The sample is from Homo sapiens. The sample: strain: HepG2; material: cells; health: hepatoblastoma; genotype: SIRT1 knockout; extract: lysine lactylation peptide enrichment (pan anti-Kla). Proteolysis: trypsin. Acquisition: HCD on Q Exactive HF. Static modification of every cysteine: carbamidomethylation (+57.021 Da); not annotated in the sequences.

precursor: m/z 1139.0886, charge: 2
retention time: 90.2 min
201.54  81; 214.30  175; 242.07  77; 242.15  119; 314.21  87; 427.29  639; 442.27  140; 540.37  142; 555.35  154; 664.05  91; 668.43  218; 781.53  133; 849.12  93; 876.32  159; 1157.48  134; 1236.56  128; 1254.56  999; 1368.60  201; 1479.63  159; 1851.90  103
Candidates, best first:
  LLK(+72.02)LQLQNPPAIHGSGSGSCQ - 0.40
  something else - 0.60
Assigned peaks: int. LQ (242.15), int. LK(+72.02) (314.21), b3 (427.29), int. K(+72.02)LQ (442.27), b4 (540.37), int. LK(+72.02)LQ (555.35), b5 (668.43), b6 (781.53), y9 (876.32), y12 (1157.48), y13-H2O (1236.56), y13 (1254.56), y14 (1368.60), y15-NH3 (1479.63)